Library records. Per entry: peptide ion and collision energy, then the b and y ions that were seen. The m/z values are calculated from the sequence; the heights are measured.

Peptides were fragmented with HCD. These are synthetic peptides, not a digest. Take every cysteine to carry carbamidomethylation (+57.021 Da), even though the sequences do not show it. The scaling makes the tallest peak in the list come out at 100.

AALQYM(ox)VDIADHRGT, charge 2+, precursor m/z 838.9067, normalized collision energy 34
143.081:8 (b2)
256.166:18 (b3)
333.188:7 (y3)
384.224:10 (b4)
385.201:1 (y7(2+))
442.715:1 (y8(2+))
470.247:100 (y4)
492.249:1 (y9(2+))
547.287:5 (b5)
565.767:2 (y10(2+))
585.274:10 (y5)
647.298:3 (y11(2+))
656.311:18 (y6)
694.323:2 (b6)
711.328:1 (y12(2+))
750.867:1 (b13(2+))
767.870:1 (y13(2+))
769.395:24 (y7)
779.378:1 (b14(2+))
793.391:1 (b7)
803.388:1 (y14(2+))
884.422:23 (y8)
908.418:1 (b8)
983.490:18 (y9)
1021.502:1 (b9)
1130.526:8 (y10)
1293.589:8 (y11)
1421.648:2 (y12)

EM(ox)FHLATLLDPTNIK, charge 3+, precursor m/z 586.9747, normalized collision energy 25
147.113:3 (y1)
260.197:1 (y2)
277.085:2 (b2)
286.674:28 (y5(2+))
337.652:1 (b5(2+))
344.187:10 (y6(2+))
373.171:4 (b6(2+))
374.240:3 (y3)
400.729:4 (y7(2+))
423.694:9 (b7(2+))
475.287:4 (y4)
480.236:13 (b8(2+))
536.778:4 (b9(2+))
561.213:3 (b4)
572.340:100 (y5)
594.292:9 (b10(2+))
674.297:2 (b5)
687.367:71 (y6)
741.919:3 (y13(2+))
745.334:7 (b6)
800.451:32 (y7)
846.381:16 (b7)
913.535:4 (y8)
959.466:22 (b8)
1014.583:4 (y9)
1072.550:2 (b9)
1187.577:3 (b10)

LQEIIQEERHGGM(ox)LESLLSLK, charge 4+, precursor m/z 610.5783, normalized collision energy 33
147.113:76 (y1)
242.150:100 (b2)
260.197:44 (y2)
347.229:57 (y3)
371.193:47 (b3)
460.313:29 (y4)
484.277:12 (b4)
513.252:5 (b13(3+))
529.284:12 (y14(3+))
570.306:6 (b9(2+))
573.397:11 (y5)
614.984:6 (y16(3+))
652.679:23 (y17(3+))
660.429:57 (y6)
690.373:13 (y18(3+))
695.857:7 (b12(2+))
728.901:14 (y13(2+))
733.388:39 (y19(3+))
765.067:12 (b20(3+))
769.375:12 (b13(2+))
776.074:7 (y20(3+))
789.472:30 (y7)
793.422:35 (y14(2+))
857.943:47 (y15(2+))
902.556:19 (y8)
921.973:48 (y16(2+))
978.515:42 (y17(2+))
1035.057:10 (y18(2+))
1099.578:7 (y19(2+))
1163.607:5 (y20(2+))
1163.634:5 (y11)

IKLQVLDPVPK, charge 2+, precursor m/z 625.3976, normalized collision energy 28
147.113:5 (y1)
242.186:25 (b2)
244.166:100 (y2)
355.270:11 (b3)
440.287:70 (y4)
454.284:1 (b8(2+))
483.329:4 (b4)
504.808:1 (y9(2+))
555.314:8 (y5)
568.856:20 (y10(2+))
582.397:7 (b5)
668.398:13 (y6)
695.481:6 (b6)
767.466:18 (y7)
810.508:53 (b7)
895.525:21 (y8)
1006.630:48 (b9)
1008.609:64 (y9)

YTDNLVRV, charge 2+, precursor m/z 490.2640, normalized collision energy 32
118.086:1 (y1)
265.118:15 (b2)
274.187:21 (y2)
300.695:1 (y5(2+))
373.256:26 (y3)
380.145:2 (b3)
408.732:1 (y7(2+))
431.725:1 (b7(2+))
486.340:16 (y4)
494.188:2 (b4)
600.383:48 (y5)
607.272:2 (b5)
715.410:100 (y6)
816.457:66 (y7)
862.442:1 (b7)